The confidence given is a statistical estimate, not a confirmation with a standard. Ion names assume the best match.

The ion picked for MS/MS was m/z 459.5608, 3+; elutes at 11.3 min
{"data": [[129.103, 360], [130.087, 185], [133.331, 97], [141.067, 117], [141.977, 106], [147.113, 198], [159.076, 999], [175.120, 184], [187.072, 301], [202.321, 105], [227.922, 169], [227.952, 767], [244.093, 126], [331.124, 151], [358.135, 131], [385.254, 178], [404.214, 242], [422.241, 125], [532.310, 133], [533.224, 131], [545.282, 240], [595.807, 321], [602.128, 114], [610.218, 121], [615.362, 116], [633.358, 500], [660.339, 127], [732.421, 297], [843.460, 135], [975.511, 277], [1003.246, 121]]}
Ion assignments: 147.113 (y1); 404.214 (y4); 532.310 (y5); 633.358 (y6); 732.421 (y7); 975.511 (y9); 545.282 (y10^2+); 595.807 (y11^2+); 187.072 (b2); 129.103 (y1-18); 130.087 (y1-17); 843.460 (y8-17); 159.076 (a2); 244.093 (internal DQ); 331.124 (internal TND); 358.135 (internal NDQ)
Candidate peptides: {"DATNDQVTKDAAK": "99%"}
Modifications: none
Theoretical neutral mass: 1375.6579 Da
Cleavages seen: 8 of 12
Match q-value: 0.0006
Order taken from the database: D1-A2, D5-Q6, D10-A12

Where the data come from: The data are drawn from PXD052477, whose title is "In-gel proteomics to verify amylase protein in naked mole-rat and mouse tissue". Species listed for the study: Mus musculus and Heterocephalus glaber. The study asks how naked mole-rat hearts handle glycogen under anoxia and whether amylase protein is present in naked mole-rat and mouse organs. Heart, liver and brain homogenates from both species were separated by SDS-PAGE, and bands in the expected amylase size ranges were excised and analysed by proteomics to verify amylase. Conditions of this sample: extract: in-gel tryptic digest. Digest: trypsin. Note that the data were acquired on Orbitrap Exploris 480 with HCD fragmentation.